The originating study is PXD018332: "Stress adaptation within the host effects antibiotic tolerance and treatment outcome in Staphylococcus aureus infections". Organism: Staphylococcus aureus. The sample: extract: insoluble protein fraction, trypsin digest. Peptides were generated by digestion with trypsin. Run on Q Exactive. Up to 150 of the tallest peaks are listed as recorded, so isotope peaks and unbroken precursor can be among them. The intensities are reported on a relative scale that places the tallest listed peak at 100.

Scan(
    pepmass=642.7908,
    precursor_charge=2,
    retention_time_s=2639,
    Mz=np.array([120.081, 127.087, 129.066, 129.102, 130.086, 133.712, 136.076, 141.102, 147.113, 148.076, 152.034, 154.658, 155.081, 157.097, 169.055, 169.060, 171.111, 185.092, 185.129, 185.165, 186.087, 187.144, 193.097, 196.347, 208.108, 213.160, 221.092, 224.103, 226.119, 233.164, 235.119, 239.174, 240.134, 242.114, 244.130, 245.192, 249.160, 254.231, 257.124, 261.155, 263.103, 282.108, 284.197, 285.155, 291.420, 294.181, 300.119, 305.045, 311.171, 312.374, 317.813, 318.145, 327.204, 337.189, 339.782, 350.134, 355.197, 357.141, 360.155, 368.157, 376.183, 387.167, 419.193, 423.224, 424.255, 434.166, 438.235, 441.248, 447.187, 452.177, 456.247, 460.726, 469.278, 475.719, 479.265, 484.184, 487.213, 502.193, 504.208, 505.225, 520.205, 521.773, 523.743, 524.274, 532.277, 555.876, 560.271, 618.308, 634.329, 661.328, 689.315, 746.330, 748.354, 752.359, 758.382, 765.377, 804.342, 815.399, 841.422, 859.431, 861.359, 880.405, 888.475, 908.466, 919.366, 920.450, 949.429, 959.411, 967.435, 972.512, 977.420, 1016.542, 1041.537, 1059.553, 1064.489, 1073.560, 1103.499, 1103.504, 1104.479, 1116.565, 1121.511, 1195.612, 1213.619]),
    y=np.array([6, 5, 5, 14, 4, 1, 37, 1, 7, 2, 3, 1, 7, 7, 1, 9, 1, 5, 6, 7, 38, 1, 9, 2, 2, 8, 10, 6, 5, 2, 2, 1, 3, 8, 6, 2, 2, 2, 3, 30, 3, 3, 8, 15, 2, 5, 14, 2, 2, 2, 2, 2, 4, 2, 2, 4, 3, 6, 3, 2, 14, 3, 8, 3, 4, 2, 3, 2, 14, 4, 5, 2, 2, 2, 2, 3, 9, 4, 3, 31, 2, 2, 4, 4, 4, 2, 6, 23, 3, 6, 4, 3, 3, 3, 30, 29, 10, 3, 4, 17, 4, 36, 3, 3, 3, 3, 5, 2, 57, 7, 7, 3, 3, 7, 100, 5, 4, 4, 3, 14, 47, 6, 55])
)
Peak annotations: [(120.08, "imm. F"), (127.09, "int(GP-CO)"), (129.10, "y1-H2O"), (130.09, "y1-NH3"), (136.08, "imm. Y"), (147.11, "y1"), (155.08, "int(GP)"), (157.10, "int(PS-CO)"), (185.09, "int(PS)"), (193.10, "a2"), (221.09, "b2"), (224.10, "int(GPS-H2O)"), (242.11, "int(GPS)"), (244.13, "y2-NH3"), (261.16, "y2"), (263.10, "int(DF)"), (282.11, "int(PSD-H2O)"), (300.12, "int(PSD)"), (318.15, "b3"), (350.13, "int(SDF)"), (357.14, "int(GPSD)"), (376.18, "y3"), (387.17, "b4-H2O"), (447.19, "int(PSDF)"), (487.21, "y4-H2O"), (502.19, "b5-H2O"), (505.23, "y4"), (520.21, "b5"), (523.74, "y9-H2O(2+)"), (560.27, "int(PSDFI)"), (618.31, "y5"), (689.32, "int(PSDFIE)"), (748.35, "y6-NH3"), (765.38, "y6"), (880.41, "y7"), (949.43, "y8-H2O"), (967.44, "y8"), (1064.49, "y9"), (1103.50, "y10-H2O"), (1104.48, "y10-NH3"), (1121.51, "y10")]
Peptide call: YGPSDFIEDNK
Conf.: 0.99
Modified residues: none | Chemical formula: C57H81N13O21 | Matched intensity: 58% | Observed mass: 1283.567 Da